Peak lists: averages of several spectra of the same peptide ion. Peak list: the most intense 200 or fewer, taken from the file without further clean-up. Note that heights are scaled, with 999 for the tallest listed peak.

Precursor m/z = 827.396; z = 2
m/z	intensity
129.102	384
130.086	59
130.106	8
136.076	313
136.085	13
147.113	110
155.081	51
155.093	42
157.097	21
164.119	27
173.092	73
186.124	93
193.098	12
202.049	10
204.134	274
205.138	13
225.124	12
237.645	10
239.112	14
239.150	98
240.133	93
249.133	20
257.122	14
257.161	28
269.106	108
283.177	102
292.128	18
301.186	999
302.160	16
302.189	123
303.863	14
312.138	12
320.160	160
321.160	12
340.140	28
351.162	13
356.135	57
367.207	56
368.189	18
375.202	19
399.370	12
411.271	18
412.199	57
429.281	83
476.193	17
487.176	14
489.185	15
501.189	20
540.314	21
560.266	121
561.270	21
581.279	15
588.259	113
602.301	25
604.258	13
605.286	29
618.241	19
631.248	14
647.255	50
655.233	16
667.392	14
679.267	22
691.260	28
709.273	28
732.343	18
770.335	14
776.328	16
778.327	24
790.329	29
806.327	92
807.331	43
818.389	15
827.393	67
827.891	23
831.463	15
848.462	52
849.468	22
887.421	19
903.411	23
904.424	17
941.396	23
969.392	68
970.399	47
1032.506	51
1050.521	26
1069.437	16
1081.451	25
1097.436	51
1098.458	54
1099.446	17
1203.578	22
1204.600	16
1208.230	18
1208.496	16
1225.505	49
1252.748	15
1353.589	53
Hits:
1. VGYMH[Oxidation]W[Oxidation]YQQKPGK [high]
2. VGYM[Oxidation]HW[Oxidation]YQQKPGK [very low]
Modified residues: oxidation on H5 and oxidation on W6
Elemental formula: C76H108N20O20S
Calculated mass: 1652.7769 Da
Explained intensity: 70%
Backbone bonds with an ion: 11 of 12
Order taken from the database: V1-G2
Labelled peaks under the best match: 147.113 y1, 204.134 y2, 301.186 y3, 429.281 y4, 848.462 y7, 1203.578 y9, 602.301 y9^2+, 157.097 b2, 320.160 b3, 604.258 b5, 806.327 b6, 969.392 b7, 1097.436 b8, 1225.505 b9, 1353.589 b10, 130.086 y1-NH3, 186.124 y2-H2O, 283.177 y3-H2O, 411.271 y4-H2O, 540.314 y5-NH3, 476.193 b7-H2O^2+, 129.102 a2, 778.327 a6, 941.396 a7, 818.389 precursor-H2O^2+, 827.393 precursor^2+, 155.081 int(PG), 257.122 int(QQ), 257.161 int(QK), 292.128 int(YQ), 356.135 int(H[Oxidation]W[Oxidation]), 487.176 int(MH[Oxidation]W[Oxidation]), 647.255 int(H[Oxidation]W[Oxidation]YQ), 136.076 Y immonium, 130.106 a2 iso1, 205.138 y2 iso1, 302.189 y3 iso1, 321.160 b3 iso1, 807.331 b6 iso1, 827.891 precursor^2+ iso1, 849.468 y7 iso1, 970.399 b7 iso1, 1204.600 y9 iso1

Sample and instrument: The technique used to fragment the peptides was HCD.